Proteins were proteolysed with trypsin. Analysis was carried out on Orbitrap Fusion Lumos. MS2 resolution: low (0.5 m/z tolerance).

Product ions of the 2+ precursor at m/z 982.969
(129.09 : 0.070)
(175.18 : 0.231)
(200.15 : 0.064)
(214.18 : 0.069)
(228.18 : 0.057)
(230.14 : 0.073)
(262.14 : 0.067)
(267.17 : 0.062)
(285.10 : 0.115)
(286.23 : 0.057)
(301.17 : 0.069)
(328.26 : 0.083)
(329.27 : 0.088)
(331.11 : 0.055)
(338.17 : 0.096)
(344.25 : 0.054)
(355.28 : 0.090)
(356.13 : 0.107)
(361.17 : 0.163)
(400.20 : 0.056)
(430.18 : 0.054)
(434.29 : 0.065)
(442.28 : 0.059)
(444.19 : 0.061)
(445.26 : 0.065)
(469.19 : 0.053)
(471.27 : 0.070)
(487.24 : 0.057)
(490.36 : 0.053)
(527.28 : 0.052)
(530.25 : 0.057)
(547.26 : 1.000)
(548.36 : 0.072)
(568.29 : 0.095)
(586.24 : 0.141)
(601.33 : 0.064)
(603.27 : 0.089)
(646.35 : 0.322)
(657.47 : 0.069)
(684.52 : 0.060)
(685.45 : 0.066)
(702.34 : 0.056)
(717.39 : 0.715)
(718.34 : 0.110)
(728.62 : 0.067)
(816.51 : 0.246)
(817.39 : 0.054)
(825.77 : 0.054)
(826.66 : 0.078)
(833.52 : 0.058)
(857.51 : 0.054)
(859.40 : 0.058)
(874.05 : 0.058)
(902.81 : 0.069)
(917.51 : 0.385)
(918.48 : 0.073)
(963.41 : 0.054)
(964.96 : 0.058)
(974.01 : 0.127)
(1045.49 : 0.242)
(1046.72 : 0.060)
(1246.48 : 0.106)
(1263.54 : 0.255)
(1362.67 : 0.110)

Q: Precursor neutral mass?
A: By the relation M = (m/z − 1.00728) × 2, M is 1963.923 Da.

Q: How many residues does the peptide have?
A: A total of 19 residues.

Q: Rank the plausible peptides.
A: AGSSANDVW(+31.99)QTVAVGESVR 0.90

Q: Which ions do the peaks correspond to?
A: y1 = 175.18 | y3 = 361.17 | y4 = 490.36 | y5 = 547.26 | y6 = 646.35 | y7 = 717.39 | y8 = 816.51 | y9 = 917.51 | y10 = 1045.49 | y11 = 1263.54 | y12 = 1362.67 | b2 = 129.09 | b7 = 603.27 | b8 = 702.34 | y3-NH3 = 344.25 | y5-NH3 = 530.25 | b4-H2O = 285.10 | b5-H2O = 356.13 | b6-NH3 = 471.27 | b7-NH3 = 586.24 | parent-H2O(2+) = 974.01 | y5 13C = 548.36 | y7 13C = 718.34 | y8 13C = 817.39 | y9 13C = 918.48

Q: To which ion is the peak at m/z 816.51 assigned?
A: That's y8 at m/z 816.51, in other words the last 8 residues (VAVGESVR), charge 1+.

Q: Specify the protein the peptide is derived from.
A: Putative major capsid protein (SPN3US_0075, G5DEG8), residues 25 to 43.

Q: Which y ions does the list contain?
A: y1, y3, y4, y5, y6, y7, y8, y9, y10, y11 and y12.